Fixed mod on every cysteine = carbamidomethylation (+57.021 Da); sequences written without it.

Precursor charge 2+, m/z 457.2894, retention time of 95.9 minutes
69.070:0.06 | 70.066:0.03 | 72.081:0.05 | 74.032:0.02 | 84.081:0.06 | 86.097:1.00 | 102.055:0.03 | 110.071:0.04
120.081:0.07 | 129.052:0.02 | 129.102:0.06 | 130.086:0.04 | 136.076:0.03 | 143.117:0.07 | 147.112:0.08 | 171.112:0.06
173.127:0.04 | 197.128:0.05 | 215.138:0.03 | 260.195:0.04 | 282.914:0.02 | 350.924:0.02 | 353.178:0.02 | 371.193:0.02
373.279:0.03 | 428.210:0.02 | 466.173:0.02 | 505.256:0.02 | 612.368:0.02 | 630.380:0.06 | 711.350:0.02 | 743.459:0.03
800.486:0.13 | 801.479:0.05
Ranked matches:
#1 IGIEQLLK [almost certain, 99%]
Mods: none
Elemental formula: C42H76N10O12
Intensity explained: 75%
Neutral mass: 912.564 Da
Residues whose order the peaks leave open: E4-Q5
Fragment annotation: 86.097 -> L/I immonium, 800.486 -> y(7), 147.112 -> y(1), 143.117 -> a(2), 171.112 -> b(2), 84.081 -> K-17 immonium, 129.102 -> y(1)-18, 630.380 -> y(5), 130.086 -> y(1)-17, 260.195 -> y(2), 743.459 -> y(6), 102.055 -> E immonium, 373.279 -> y(3), 353.178 -> internal-IEQ-18, 371.193 -> internal-IEQ, 428.210 -> internal-GIEQ, 612.368 -> y(5)-18

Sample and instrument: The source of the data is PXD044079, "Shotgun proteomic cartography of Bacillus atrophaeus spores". Taxon: Bacillus atrophaeus ATCC 9372. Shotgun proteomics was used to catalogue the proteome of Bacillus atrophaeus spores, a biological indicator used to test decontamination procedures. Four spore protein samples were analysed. Recorded for this sample: strain: ATCC 9372; material: spores; extract: SDS-PAGE single band, trypsin digest. Protease: trypsin. Data were collected on Q Exactive HF.